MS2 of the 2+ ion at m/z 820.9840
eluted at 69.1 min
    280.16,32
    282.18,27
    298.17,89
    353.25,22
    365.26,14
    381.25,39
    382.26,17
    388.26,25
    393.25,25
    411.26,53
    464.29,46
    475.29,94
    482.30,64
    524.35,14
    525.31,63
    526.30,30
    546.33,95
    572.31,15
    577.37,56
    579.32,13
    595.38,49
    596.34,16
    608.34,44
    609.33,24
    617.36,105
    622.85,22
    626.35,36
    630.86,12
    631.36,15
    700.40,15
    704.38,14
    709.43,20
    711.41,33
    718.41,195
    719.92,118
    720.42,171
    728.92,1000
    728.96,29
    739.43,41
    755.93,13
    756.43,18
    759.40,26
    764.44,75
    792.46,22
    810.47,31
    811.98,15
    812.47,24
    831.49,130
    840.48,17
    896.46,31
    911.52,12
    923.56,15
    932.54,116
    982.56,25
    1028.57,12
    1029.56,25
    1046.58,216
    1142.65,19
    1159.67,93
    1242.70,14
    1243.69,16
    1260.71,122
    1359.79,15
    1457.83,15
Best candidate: IAPVTLNTLTAASQLK
ID confidence: low
Alternatives: LAPVTLNTLTAASQLK, low
Leucine and isoleucine cannot be told apart here.
Peak assignments (first sequence):
280.16,int PVT-H2O
282.18,b3
298.17,int PVT
353.25,a4
381.25,b4
388.26,y3
411.26,int PVTL
464.29,b5-H2O
475.29,y4
482.30,b5
525.31,int PVTLN
546.33,y5
577.37,b6-H2O
595.38,b6
617.36,y6
626.35,int PVTLNT
630.86,y12²⁺
631.36,y12²⁺ isotope
700.40,y7-H2O
709.43,b7
718.41,y7
719.92,y14-H2O²⁺
720.42,y14-NH3²⁺
728.92,y14²⁺
755.93,y15-NH3²⁺
756.43,y15-NH3²⁺ isotope
764.44,y15²⁺
792.46,b8-H2O
810.47,b8
811.98,prec-H2O²⁺
812.47,prec-NH3²⁺
831.49,y8
923.56,b9
932.54,y9
1028.57,y10-H2O
1029.56,y10-NH3
1046.58,y10
1142.65,y11-NH3
1159.67,y11
1242.70,y12-H2O
1243.69,y12-NH3
1260.71,y12
1359.79,y13

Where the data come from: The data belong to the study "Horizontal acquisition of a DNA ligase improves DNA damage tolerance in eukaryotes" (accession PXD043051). Source species: Adineta vaga. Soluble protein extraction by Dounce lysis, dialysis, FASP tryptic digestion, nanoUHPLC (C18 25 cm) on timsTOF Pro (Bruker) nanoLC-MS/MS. Conditions of this sample: material: whole animal soluble protein extract. Protease used: trypsin. The instrument in this experiment was timsTOF Pro.